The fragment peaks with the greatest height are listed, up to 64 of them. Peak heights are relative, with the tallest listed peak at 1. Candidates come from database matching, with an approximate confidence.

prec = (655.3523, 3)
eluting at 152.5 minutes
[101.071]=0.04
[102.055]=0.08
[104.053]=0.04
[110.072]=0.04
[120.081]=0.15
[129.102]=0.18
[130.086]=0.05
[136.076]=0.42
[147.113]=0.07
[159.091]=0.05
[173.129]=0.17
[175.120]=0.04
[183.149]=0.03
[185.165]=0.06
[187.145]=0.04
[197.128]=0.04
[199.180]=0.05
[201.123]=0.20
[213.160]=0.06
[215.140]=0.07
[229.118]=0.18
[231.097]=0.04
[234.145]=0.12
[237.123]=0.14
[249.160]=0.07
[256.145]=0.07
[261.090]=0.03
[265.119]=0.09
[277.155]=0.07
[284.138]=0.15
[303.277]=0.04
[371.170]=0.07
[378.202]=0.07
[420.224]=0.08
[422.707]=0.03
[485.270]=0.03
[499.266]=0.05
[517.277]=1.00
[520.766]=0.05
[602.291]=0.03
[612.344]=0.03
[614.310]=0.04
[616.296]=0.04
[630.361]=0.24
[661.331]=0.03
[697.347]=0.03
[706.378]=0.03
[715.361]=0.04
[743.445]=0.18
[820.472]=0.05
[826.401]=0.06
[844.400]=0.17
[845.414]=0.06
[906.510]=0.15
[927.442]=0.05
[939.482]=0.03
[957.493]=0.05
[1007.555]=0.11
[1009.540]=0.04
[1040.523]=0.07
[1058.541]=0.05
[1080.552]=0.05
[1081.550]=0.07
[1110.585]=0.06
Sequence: IDKQETEITYLIPWSK
ID confidence: 99%
PTMs: none
Chemical formula: C91H142N20O28
Theoretical neutral mass: 1963.0302 Da
Precursor mass error: +2.5 ppm
Bonds covered: 13 of 15
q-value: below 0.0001
Protein's organism: Homo sapiens
Neutral mass: 1963.035 Da
Residues the ladder does not order: I1-D2, K3-Q4
Explained peaks:
[101.071]=0.04 imm(Q)
[102.055]=0.08 imm(E)
[104.053]=0.04 unknown
[110.072]=0.04 unknown
[120.081]=0.15 unknown
[129.102]=0.18 y1-18
[130.086]=0.05 y1-17
[136.076]=0.42 imm(Y)
[147.113]=0.07 y1
[159.091]=0.05 imm(W)
[173.129]=0.17 unknown
[175.120]=0.04 unknown
[183.149]=0.03 unknown
[185.165]=0.06 unknown
[187.145]=0.04 int. IT-28
[197.128]=0.04 int. IT-18
[199.180]=0.05 unknown
[201.123]=0.20 a2
[213.160]=0.06 unknown
[215.140]=0.07 int. IT
[229.118]=0.18 b2
[231.097]=0.04 int. ET
[234.145]=0.12 y2
[237.123]=0.14 int. TY-28
[249.160]=0.07 int. YL-28
[256.145]=0.07 int. PW-28
[261.090]=0.03 unknown
[265.119]=0.09 int. TY
[277.155]=0.07 int. YL
[284.138]=0.15 int. PW
[303.277]=0.04 unknown
[371.170]=0.07 int. PWS
[378.202]=0.07 int. ITY
[420.224]=0.08 y3
[422.707]=0.03 b7(2+)
[485.270]=0.03 b4
[499.266]=0.05 y4-18
[517.277]=1.00 y4
[520.766]=0.05 b9-18(2+)
[602.291]=0.03 unknown
[612.344]=0.03 y5-18
[614.310]=0.04 b5
[616.296]=0.04 unknown
[630.361]=0.24 y5
[661.331]=0.03 unknown
[697.347]=0.03 b6-18
[706.378]=0.03 unknown
[715.361]=0.04 b6
[743.445]=0.18 y6
[820.472]=0.05 unknown
[826.401]=0.06 b7-18
[844.400]=0.17 b7
[845.414]=0.06 unknown
[906.510]=0.15 y7
[927.442]=0.05 unknown
[939.482]=0.03 b8-18
[957.493]=0.05 b8
[1007.555]=0.11 y8
[1009.540]=0.04 unknown
[1040.523]=0.07 b9-18
[1058.541]=0.05 b9
[1080.552]=0.05 unknown
[1081.550]=0.07 unknown
[1110.585]=0.06 unknown

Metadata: Sampled organism(s): Homo sapiens. Experimental condition: material: brain tissue; clinical group: idiopathic Parkinson's disease. The peptides come from proteins digested with trypsin. Which instrument and fragmentation? Q Exactive HF and HCD.